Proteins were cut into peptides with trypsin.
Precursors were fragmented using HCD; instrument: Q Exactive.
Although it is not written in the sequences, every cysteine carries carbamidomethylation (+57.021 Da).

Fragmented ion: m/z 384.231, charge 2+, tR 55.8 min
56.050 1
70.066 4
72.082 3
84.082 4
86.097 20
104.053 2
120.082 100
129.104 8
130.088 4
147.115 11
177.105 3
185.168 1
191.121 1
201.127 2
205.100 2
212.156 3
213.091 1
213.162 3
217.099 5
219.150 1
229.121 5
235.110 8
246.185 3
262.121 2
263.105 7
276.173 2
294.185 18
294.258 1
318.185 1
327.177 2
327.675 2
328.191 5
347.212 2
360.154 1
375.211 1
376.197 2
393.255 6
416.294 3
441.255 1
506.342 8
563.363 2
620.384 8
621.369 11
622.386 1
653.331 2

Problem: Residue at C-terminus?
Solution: Lysine, i.e. K.

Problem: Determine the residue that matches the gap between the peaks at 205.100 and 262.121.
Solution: It works out to 57.021, which fits glycine (G) (residue mass 57.021).

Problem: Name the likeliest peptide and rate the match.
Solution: FGGLVFK - confident, 99%

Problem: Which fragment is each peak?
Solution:
- imm V, 72.082
- imm K-NH3, 84.082
- imm L/I, 86.097
- imm F, 120.082
- y1-H2O+, 129.104
- y1-NH3+, 130.088
- y1+, 147.115
- a2+, 177.105
- int. LV-CO, 185.168
- b2+, 205.100
- int. LV, 213.162
- b3+, 262.121
- y2-H2O+, 276.173
- y2+, 294.185
- a4+, 347.212
- b4+, 375.211
- y3+, 393.255
- y4+, 506.342
- y5+, 563.363
- y6+, 620.384

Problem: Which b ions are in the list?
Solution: b2, b3 and b4.

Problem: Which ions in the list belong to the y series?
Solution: y1, y2, y3, y4, y5 and y6.

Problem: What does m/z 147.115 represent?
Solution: Ion y1+ is the peak at m/z 147.115: the last residue (K), charge 1+.

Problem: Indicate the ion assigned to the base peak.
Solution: mz=120.082; ion=imm F; description=the immonium ion of phenylalanine